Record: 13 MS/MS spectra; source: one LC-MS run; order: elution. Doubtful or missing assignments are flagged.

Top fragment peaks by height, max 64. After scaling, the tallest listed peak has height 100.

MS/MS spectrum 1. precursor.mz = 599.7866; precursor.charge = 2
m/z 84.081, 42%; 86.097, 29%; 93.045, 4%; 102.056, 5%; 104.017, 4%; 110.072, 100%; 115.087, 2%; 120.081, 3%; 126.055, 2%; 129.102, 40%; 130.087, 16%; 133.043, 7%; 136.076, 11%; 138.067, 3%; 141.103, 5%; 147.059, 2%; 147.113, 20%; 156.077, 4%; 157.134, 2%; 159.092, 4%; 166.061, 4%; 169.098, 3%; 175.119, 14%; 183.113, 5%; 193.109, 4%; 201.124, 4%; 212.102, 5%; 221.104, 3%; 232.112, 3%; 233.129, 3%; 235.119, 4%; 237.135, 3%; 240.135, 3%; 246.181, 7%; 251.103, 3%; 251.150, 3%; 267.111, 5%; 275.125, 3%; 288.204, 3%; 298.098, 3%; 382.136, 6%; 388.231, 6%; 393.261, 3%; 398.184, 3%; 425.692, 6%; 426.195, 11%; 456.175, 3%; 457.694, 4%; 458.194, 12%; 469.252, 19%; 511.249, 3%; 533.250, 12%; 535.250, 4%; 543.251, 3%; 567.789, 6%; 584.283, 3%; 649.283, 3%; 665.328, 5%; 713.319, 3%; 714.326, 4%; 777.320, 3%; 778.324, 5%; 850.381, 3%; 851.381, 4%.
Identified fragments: no ion series assigned
Ranked matches: unknown

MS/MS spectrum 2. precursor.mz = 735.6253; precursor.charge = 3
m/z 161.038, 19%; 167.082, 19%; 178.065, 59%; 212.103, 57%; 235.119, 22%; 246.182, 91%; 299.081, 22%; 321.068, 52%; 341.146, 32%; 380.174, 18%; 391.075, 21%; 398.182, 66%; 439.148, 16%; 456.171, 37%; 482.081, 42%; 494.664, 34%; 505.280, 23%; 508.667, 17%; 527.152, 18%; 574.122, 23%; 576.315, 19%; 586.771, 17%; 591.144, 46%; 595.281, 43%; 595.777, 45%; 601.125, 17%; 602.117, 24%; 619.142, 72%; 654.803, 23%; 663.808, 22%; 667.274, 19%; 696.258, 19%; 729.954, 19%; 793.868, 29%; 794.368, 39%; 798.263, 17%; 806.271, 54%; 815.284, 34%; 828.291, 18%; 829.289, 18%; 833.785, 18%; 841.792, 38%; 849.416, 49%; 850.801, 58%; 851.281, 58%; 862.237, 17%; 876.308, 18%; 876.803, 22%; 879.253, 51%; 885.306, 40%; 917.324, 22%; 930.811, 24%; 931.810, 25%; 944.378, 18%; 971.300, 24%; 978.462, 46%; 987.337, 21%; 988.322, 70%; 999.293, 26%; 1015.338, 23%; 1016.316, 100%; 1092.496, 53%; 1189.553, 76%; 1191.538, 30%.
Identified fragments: no ion series assigned
Ranked matches: unknown

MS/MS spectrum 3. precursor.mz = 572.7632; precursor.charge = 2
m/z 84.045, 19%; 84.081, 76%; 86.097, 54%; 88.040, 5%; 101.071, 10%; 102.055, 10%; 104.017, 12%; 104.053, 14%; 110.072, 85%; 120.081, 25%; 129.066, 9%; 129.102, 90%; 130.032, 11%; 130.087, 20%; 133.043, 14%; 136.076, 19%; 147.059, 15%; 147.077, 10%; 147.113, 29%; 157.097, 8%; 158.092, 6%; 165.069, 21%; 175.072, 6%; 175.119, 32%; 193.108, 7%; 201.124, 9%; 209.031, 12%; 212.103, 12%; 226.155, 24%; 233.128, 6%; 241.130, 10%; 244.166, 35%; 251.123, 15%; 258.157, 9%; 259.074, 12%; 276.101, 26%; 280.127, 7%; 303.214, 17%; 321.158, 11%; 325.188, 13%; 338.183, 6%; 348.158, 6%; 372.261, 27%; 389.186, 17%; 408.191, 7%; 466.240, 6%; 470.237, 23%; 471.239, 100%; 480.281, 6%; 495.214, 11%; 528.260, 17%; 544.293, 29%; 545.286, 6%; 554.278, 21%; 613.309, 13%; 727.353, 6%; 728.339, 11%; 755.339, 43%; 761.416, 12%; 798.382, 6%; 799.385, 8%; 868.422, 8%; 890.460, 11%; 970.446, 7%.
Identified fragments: 175.119 y1, 338.183 y2, 466.240 y3, 613.309 y4, 727.353 y5, 175.072 b2, 158.092 y1-NH3, 321.158 y2-NH3, 147.077 a2, 84.045 immonium Q-NH3, 101.071 immonium Q, 120.081 immonium F, 136.076 immonium Y
Ranked matches: {"SSGNANFQYR as its M+1 isotope": 0.80, "SSGN[+0.9840]ANFQYR": 0.05}

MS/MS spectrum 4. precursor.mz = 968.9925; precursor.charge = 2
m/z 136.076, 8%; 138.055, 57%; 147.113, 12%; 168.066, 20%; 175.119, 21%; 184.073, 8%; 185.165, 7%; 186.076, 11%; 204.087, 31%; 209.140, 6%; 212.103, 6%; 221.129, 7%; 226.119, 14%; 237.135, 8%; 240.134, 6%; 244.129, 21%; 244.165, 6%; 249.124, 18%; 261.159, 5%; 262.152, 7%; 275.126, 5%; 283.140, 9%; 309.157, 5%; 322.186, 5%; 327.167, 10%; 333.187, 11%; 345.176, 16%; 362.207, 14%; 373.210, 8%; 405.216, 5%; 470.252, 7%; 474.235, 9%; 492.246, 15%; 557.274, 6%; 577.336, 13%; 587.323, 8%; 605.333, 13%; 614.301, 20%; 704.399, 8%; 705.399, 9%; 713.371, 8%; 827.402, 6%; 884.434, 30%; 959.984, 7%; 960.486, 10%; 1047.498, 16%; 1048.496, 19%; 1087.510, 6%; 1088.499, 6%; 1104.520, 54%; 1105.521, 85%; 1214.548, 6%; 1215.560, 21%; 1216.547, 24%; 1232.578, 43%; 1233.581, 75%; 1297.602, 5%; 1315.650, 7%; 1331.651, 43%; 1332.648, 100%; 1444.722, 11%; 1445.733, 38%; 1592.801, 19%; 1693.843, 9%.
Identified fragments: 175.119 y1, 262.152 y2, 333.187 y3, 470.252 y4, 557.274 y5, 614.301 y6, 713.371 y7, 884.434 y9, 1047.498 y10, 1104.520 y11, 1232.578 y12, 1331.651 y13, 1444.722 y14, 244.129 b2, 345.176 b3, 492.246 b4, 605.333 b5, 704.399 b6, 1215.560 y12-NH3, 226.119 b2-H2O, 327.167 b3-H2O, 474.235 b4-H2O, 587.323 b5-H2O, 577.336 a5, 959.984 precursor-NH3^2, 362.207 int(TFI), 136.076 immonium Y, 705.399 b6 13C, 960.486 precursor-NH3^2 13C, 1048.496 y10 13C, 1105.521 y11 13C, 1233.581 y12 13C, 1332.648 y13 13C, 1445.733 y14 13C
Ranked matches: {"DKTFIVQGYGNVGSHASR as its M+1 isotope": 0.99}

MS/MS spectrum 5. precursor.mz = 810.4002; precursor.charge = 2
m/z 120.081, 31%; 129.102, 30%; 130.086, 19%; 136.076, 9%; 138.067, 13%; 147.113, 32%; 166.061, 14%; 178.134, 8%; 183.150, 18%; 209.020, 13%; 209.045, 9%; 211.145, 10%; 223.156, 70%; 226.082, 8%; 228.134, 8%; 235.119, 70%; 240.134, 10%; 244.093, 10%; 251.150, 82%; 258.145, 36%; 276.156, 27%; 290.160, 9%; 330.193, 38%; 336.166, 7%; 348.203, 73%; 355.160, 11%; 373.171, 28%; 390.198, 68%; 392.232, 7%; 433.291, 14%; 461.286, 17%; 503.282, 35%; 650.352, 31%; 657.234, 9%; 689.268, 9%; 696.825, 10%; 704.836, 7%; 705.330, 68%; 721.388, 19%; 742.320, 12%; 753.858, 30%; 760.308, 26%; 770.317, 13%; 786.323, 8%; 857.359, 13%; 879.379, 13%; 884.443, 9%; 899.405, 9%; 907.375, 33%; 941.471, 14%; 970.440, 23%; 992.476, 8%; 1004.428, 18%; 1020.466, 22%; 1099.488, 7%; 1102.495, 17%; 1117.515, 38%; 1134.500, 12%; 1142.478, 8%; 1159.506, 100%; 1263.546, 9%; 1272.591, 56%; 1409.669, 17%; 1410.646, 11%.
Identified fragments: no ion series assigned
Ranked matches: not identified

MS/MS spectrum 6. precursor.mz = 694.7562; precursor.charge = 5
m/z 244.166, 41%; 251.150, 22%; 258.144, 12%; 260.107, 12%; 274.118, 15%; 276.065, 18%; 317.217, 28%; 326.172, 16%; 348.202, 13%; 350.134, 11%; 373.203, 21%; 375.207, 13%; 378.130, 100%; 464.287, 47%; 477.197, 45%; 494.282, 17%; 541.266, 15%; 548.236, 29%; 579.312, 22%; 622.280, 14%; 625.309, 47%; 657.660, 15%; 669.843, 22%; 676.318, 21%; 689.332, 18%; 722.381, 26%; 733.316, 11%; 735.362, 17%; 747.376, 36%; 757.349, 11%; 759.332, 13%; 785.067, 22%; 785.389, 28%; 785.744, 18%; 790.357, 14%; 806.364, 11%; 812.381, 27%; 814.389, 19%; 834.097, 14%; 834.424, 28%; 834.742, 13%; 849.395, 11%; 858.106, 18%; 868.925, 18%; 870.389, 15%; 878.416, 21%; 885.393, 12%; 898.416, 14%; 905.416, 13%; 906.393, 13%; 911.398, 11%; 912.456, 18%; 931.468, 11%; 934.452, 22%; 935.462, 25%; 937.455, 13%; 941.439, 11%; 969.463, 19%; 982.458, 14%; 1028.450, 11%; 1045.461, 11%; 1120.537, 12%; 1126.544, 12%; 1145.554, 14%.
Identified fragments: 722.381 y6, 934.452 y8, 669.843 y11^2, 348.202 b3, 735.362 b7, 898.416 b8, 969.463 b9, 868.925 y14-H2O^2, 935.462 y8 13C
Ranked matches: {"LPHLGC[+57.0215]GYAFINEKLKQC[+57.0215]FTRPDTPSYVR as its M+2 isotope": 0.65, "LPHLGC[+57.0215]GYAFINEKLKQ[+0.9840]C[+57.0215]FTRPDTPSYVR as its M+1 isotope": 0.15, "LPHLGC[+57.0215]GYAFIN[+0.9840]EKLKQC[+57.0215]FTRPDTPSYVR as its M+1 isotope": 0.05}

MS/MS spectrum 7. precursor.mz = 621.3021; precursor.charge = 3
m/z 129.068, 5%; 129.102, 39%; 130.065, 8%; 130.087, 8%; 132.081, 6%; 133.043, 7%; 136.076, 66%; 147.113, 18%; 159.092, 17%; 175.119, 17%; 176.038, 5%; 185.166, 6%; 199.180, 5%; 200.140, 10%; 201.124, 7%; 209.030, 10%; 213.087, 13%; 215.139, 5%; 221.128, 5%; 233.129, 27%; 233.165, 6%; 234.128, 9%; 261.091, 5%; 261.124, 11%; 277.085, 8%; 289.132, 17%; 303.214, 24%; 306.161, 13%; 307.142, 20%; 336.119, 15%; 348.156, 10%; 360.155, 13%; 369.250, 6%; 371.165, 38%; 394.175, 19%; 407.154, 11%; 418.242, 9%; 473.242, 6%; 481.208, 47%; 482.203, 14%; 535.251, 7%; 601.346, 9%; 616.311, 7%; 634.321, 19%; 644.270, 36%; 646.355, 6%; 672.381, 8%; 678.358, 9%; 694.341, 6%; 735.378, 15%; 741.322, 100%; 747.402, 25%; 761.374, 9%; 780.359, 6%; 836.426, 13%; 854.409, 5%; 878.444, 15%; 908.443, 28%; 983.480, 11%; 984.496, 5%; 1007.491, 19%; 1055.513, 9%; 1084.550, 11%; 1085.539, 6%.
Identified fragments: 147.113 y1, 307.142 y2, 394.175 y3, 481.208 y4, 644.270 y5, 741.322 y6, 371.165 y6^2, 854.409 y7, 336.119 b3, 407.154 b4, 535.251 b5, 634.321 b6, 747.402 b7, 878.444 b8, 1007.491 b9, 129.102 y1-H2O, 130.087 y1-NH3, 289.132 y2-H2O, 616.311 b6-H2O, 200.140 int(AK), 233.129 int(PY-CO), 261.091 int(MQ[+0.9840]), 261.124 int(PY), 348.156 int(PYS), 473.242 int(VLMQ[+0.9840]), 133.043 immonium C(cam), 136.076 immonium Y
Ranked matches: {"DGYAKVLMQ[+0.9840]LPYSSC[+57.0215]K as its M+1 isotope": 0.85}

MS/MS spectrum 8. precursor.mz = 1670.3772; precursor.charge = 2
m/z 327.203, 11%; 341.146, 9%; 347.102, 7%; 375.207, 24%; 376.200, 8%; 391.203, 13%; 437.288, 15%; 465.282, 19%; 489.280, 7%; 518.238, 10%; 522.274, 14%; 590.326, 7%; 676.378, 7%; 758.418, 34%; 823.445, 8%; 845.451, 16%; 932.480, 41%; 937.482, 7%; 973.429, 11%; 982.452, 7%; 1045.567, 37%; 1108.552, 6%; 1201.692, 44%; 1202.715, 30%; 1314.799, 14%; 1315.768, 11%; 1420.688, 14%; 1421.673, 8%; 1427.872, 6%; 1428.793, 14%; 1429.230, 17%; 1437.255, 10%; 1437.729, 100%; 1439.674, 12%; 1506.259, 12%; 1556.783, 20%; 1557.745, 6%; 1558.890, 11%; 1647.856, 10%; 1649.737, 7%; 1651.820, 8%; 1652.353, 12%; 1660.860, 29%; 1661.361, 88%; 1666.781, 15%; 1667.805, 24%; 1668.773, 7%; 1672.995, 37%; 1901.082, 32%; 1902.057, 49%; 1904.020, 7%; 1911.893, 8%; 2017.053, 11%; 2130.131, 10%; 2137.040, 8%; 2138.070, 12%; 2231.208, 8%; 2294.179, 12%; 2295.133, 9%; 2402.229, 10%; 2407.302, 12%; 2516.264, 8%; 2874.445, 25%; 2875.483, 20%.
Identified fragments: 376.200 y3, 489.280 y4, 590.326 y5, 758.418 y7, 845.451 y8, 932.480 y9, 1045.567 y10, 2875.483 y26, 465.282 b4, 676.378 b6, 823.445 b7, 937.482 b8, 1108.552 b10, 1437.729 b13, 1666.781 b15, 1429.230 y26-H2O^2, 1420.688 b13-NH3, 1649.737 b15-NH3, 437.288 a4, 1661.361 precursor-H2O^2
Ranked matches: {"IITHPNFNGNTLDNDIM[+15.9949]LIK[+14.0157]LSSPATLNSR": 0.35}

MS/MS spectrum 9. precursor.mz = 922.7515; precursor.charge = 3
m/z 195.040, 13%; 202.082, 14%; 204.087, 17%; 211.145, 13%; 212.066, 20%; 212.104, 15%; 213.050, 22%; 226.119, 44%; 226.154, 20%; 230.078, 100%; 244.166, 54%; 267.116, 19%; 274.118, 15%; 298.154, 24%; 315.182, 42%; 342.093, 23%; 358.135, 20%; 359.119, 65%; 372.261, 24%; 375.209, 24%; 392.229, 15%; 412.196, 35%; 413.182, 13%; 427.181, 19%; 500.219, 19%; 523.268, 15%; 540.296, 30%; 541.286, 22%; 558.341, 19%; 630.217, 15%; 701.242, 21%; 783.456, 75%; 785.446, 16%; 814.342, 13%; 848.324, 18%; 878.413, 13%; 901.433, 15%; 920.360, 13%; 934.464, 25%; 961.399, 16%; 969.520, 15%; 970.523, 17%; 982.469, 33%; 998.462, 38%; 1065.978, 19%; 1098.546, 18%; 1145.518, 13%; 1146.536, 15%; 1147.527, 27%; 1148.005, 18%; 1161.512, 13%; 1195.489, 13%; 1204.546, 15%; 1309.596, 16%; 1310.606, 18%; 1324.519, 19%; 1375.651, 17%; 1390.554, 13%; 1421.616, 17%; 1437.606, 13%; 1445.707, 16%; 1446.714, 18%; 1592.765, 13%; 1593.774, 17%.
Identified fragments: 244.166 y2, 372.261 y3, 558.341 y4, 783.456 y6, 392.229 y6^2, 969.520 y7, 1445.707 y11, 1592.765 y12, 230.078 b2, 359.119 b3, 1390.554 b12, 226.154 y2-H2O, 212.066 b2-H2O, 213.050 b2-NH3, 342.093 b3-NH3, 202.082 a2, 412.196 int(WPQ), 413.182 int(EWP), 540.296 int(PQWK), 970.523 y7 13C, 1446.714 y11 13C, 1593.774 y12 13C
Ranked matches: {"DNQ[+0.9840]IDFDDHAFAFEEWPQWKPK as its M+2 isotope": 0.85}

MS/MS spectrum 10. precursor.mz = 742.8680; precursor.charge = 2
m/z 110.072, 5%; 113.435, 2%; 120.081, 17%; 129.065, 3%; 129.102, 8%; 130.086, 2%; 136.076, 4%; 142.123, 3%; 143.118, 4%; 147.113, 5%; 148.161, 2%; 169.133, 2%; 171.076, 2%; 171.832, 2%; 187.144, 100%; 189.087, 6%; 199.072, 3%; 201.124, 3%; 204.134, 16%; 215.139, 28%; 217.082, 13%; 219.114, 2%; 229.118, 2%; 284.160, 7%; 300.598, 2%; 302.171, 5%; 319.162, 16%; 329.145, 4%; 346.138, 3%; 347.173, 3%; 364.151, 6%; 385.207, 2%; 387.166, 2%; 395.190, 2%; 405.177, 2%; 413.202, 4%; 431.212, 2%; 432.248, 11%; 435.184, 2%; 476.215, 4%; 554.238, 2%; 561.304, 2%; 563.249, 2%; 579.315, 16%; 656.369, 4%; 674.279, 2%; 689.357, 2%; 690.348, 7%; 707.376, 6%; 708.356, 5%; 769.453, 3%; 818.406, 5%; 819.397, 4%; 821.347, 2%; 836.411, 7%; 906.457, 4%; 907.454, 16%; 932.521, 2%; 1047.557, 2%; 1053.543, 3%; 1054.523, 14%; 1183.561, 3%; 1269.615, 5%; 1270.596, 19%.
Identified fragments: 147.113 y1, 204.134 y2, 319.162 y3, 432.248 y4, 579.315 y5, 707.376 y6, 836.411 y7, 907.454 y8, 1054.523 y9, 1183.561 y10, 1270.596 y11, 215.139 b2, 302.171 b3, 431.212 b4, 129.102 y1-H2O, 130.086 y1-NH3, 561.304 y5-H2O, 689.357 y6-H2O, 690.348 y6-NH3, 818.406 y7-H2O, 819.397 y7-NH3, 284.160 b3-H2O, 413.202 b4-H2O, 187.144 a2, 189.087 int(SE-CO), 199.072 int(SE-H2O), 201.124 int(LS), 217.082 int(SE), 219.114 int(FA), 229.118 int(LD), 329.145 int(AQ[+0.9840]Q), 346.138 int(SEF-H2O), 364.151 int(SEF), 405.177 int(Q[+0.9840]QF), 476.215 int(FAQ[+0.9840]Q), 120.081 immonium F
Ranked matches: {"TLSEFAQ[+0.9840]QFLDGK": 0.60, "TLSEFAQQ[+0.9840]FLDGK": 0.40}

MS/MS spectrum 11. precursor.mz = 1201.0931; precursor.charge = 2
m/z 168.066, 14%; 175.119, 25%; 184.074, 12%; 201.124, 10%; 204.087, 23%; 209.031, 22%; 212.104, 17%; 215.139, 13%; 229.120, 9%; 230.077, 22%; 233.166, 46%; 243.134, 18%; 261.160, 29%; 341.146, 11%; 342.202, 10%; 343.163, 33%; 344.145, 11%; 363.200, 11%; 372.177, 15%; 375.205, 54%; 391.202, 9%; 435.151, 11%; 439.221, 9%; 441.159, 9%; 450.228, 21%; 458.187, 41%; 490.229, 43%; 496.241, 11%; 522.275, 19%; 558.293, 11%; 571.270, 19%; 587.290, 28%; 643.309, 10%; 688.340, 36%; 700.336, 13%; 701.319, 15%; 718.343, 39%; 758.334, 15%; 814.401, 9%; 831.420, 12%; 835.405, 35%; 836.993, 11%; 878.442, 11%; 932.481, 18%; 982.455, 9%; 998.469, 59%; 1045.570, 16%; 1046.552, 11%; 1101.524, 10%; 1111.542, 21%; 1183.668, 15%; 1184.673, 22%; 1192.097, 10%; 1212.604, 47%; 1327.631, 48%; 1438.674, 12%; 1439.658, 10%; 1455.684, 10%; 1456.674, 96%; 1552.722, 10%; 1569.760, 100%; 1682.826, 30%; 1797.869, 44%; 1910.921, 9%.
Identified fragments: 175.119 y1, 363.200 y3, 450.228 y4, 587.290 y5, 688.340 y6, 835.405 y7, 998.469 y8, 1111.542 y9, 1212.604 y10, 1327.631 y11, 1456.674 y12, 1569.760 y13, 1682.826 y14, 1797.869 y15, 1910.921 y16, 261.160 b2, 375.205 b3, 490.229 b4, 718.343 b6, 831.420 b7, 1438.674 y12-H2O, 1439.658 y12-NH3, 1552.722 y13-NH3, 700.336 b6-H2O, 701.319 b6-NH3, 814.401 b7-NH3, 233.166 a2, 1192.097 precursor-NH3^2, 201.124 int(DL-CO), 215.139 int(TI), 229.120 int(DL), 230.077 int(ND), 243.134 int(IE), 342.202 int(LDI), 343.163 int(IND), 344.145 int(DLD), 458.187 int(NDLD)
Ranked matches: {"FINDLDIIEN[+0.9840]TIYFTHSSTR as its M+1 isotope": 0.90}

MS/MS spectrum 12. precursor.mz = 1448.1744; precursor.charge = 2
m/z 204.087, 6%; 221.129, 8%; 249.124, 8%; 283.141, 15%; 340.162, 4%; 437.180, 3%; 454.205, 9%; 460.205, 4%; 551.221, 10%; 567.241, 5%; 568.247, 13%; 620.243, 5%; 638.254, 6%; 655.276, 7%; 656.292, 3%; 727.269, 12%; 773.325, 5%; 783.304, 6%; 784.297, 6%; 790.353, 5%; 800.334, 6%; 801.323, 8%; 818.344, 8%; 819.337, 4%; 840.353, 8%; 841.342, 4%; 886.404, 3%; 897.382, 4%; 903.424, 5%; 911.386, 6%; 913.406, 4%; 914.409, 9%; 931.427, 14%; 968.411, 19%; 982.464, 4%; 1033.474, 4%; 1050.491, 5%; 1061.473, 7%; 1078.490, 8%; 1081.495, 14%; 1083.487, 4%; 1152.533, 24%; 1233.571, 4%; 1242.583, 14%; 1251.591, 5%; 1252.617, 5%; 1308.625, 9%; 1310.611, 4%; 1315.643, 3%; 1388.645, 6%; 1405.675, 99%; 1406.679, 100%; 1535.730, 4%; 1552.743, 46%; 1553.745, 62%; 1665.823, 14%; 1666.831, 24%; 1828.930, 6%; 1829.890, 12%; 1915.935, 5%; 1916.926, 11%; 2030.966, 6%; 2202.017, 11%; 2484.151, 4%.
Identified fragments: 567.241 y4, 727.269 y5, 840.353 y6, 911.386 y7, 968.411 y8, 1081.495 y9, 1152.533 y10, 1251.591 y11, 1308.625 y12, 1405.675 y13, 1552.743 y14, 1665.823 y15, 1915.935 y17, 2030.966 y18, 2202.017 y20, 2484.151 y23, 1242.583 y23^2, 249.124 b2, 1388.645 y13-NH3, 1535.730 y14-NH3, 221.129 a2, 283.141 int(PGQ), 340.162 int(PGQG), 454.205 int(PGQGN), 1406.679 y13 13C, 1553.745 y14 13C, 1666.831 y15 13C, 1916.926 y17 13C
Ranked matches: {"TFYPGQGNN[+0.9840]SYIFPGVALGAIC[+57.0215]C[+57.0215]MTR": 0.70, "TFYPGQGN[+0.9840]NSYIFPGVALGAIC[+57.0215]C[+57.0215]MTR": 0.10}

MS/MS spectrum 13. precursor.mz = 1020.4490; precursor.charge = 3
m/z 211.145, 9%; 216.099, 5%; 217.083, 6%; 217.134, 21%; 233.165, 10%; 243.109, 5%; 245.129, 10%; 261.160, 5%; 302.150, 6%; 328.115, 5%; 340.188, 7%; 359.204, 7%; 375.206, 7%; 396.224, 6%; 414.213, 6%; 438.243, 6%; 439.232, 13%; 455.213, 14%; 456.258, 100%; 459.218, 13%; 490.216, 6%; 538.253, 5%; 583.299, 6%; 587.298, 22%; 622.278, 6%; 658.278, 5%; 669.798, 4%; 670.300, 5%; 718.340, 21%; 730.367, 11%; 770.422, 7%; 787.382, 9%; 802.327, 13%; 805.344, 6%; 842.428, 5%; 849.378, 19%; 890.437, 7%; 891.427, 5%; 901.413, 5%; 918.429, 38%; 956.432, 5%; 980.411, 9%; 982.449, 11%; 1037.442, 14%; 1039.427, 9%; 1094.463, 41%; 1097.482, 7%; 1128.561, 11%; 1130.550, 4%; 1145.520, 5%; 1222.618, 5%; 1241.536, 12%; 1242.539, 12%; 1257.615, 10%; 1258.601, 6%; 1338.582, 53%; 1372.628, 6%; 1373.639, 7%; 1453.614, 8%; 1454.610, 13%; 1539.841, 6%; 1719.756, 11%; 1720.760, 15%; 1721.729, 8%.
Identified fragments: 359.204 y3, 456.258 y4, 587.298 y5, 718.340 y6, 849.378 y7, 980.411 y8, 1037.442 y9, 1094.463 y10, 1241.536 y11, 1338.582 y12, 669.798 y12^2, 1453.614 y13, 261.160 b2, 583.299 b5, 730.367 b6, 787.382 b7, 918.429 b8, 1128.561 b10, 1257.615 b11, 1372.628 b12, 1719.756 b15, 982.449 b17^2, 438.243 y4-H2O, 439.232 y4-NH3, 901.413 b8-NH3, 233.165 a2, 890.437 a8, 211.145 int(PL), 217.083 int(DT), 217.134 int(PF-CO), 245.129 int(PF), 302.150 int(PFG), 340.188 int(PLE), 455.213 int(PLED), 490.216 int(PFGGM), 670.300 y12^2 13C, 1242.539 y11 13C, 1373.639 b12 13C, 1454.610 y13 13C, 1720.760 b15 13C
Ranked matches: {"LFGQHFGMPLEDTMDPFGGMMMMPPSR as its M+2 isotope": 0.99}

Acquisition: Origin (species): Trichuris suis. Enzymatic digestion was performed using trypsin. Data were collected on Q Exactive.